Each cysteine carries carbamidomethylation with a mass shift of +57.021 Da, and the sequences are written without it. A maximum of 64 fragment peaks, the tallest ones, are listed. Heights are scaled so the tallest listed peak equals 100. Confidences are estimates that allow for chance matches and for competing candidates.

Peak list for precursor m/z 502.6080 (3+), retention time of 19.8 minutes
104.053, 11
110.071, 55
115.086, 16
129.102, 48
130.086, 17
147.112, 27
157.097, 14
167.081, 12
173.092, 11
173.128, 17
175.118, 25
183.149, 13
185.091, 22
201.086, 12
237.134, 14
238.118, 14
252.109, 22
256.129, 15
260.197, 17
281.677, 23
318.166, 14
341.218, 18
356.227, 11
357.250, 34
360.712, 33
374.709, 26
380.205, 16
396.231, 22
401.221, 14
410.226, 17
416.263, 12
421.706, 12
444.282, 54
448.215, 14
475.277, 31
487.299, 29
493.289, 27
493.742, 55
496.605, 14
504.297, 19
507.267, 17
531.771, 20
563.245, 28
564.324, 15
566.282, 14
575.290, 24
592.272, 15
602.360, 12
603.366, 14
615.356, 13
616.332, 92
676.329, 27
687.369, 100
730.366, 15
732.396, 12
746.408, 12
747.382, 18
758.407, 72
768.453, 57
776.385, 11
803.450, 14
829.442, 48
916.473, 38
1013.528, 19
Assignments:
y1: 147.11
y2: 260.20
y3: 357.25
y4: 444.28
y6: 616.33
y7: 687.37
y8: 758.41
y9: 829.44
y10: 916.47
y11: 1013.53
y11^2+: 507.27
b2: 252.11
b3: 380.21
b4: 493.29
b7^2+: 374.71
b8^2+: 410.23
b11^2+: 531.77
b12^2+: 575.29
y1-H2O: 129.10
y1-NH3: 130.09
b4-H2O: 475.28
b8-H2O^2+: 401.22
b12-H2O^2+: 566.28
parent-H2O^3+: 496.61
PS-CO internal: 157.10
PS-H2O internal: 167.08
PS internal: 185.09
PSA-H2O internal: 238.12
PSA internal: 256.13
NKI internal: 356.23
Imm-H: 110.07
Possible peptides:
  HNKIPSAAAGDSPIK, confident
Calculated mass: 1504.7998 Da
Precursor error: +1.6 ppm
Explained intensity: 60%
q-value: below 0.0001
Taxon: Toxoplasma gondii
Measured neutral mass: 1504.802 Da
Order taken from the database: H1-N2, G10-D11

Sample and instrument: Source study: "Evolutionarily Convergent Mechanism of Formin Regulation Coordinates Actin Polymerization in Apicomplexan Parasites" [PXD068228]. The biological source of the sample is Toxoplasma gondii ME49. Conditions of this sample: strain: ME49; extract: in-gel tryptic digest. The digestion used trypsin. Run on Orbitrap Eclipse.